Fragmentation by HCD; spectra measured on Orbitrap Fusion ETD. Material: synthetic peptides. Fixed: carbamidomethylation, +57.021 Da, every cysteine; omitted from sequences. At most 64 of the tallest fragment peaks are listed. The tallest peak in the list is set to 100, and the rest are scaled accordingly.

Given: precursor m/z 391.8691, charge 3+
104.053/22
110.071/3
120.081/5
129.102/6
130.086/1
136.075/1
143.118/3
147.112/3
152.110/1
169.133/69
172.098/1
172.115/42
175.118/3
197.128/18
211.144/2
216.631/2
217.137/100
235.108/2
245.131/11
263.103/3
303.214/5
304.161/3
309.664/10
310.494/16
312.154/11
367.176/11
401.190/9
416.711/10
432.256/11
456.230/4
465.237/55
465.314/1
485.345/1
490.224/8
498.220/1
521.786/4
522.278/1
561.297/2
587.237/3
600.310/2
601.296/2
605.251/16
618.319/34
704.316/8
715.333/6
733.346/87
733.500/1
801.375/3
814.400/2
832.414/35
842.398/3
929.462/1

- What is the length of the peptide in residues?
  Number of residues: 10.

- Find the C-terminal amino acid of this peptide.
  Lysine (K).

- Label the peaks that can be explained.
  147.11 y1, 303.21 y2, 152.11 y2^2+, 432.26 y3, 216.63 y3^2+, 561.30 y4, 618.32 y5, 309.66 y5^2+, 733.35 y6, 367.18 y6^2+, 832.41 y7, 416.71 y7^2+, 929.46 y8, 465.24 y8^2+, 310.49 y8^3+, 245.13 b2, 129.10 y1-H2O, 130.09 y1-NH3, 600.31 y5-H2O, 601.30 y5-NH3, 715.33 y6-H2O, 814.40 y7-H2O, 456.23 y8-H2O^2+, 217.14 a2, 169.13 int PV-CO, 197.13 int PV, 211.14 int LP, 312.15 int PVD, 498.22 int PVDGE, 104.05 M immonium

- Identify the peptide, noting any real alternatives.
  MLPVDGEERK
Chance of being right: 99%